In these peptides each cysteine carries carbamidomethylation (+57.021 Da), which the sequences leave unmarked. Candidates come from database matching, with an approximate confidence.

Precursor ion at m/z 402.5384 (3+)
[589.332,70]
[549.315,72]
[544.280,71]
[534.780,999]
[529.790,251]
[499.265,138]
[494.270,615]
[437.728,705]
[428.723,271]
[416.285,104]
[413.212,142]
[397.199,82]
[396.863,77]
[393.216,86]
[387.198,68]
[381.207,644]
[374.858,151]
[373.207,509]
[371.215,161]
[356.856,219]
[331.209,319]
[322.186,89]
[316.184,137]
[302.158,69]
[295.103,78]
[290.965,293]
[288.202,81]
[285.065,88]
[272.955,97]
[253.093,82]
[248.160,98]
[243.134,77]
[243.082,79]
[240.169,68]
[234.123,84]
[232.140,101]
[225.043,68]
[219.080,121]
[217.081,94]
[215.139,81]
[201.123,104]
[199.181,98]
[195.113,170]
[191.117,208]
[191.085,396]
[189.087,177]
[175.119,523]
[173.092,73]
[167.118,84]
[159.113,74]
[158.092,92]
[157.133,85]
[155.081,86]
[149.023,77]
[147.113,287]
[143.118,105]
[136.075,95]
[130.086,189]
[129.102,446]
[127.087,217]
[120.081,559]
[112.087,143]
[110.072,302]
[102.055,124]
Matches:
- M[Oxidation]ALENSGVGRR	99%
Mods: oxidation on M1 | Molecular formula: C47H84N18O17S | Monoisotopic mass: 1204.5983 Da | Mass error: -4.0 ppm | Explained intensity: 40%
Matched peaks:
imm. E	102.055
imm. R-NH3	112.087
b2-CH4SO	155.081
y1-NH3	158.092
y1	175.119
a2	191.085
b2	219.080
y6++	316.184
y3-NH3	371.215
y7++	373.207
precursor-CH4SO+++	381.207
precursor-NH3+++	396.863
precursor-NH3+++ isotope	397.199
y8-H2O++	428.723
y8++	437.728
y9++	494.270
y10++	529.790

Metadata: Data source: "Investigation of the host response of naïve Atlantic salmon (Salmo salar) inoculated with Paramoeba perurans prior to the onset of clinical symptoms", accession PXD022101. Sample origin: Salmo salar. Sample conditions: material: blood serum. Proteolysis was carried out with trypsin. MS2 spectra: HCD, acquired on Q Exactive.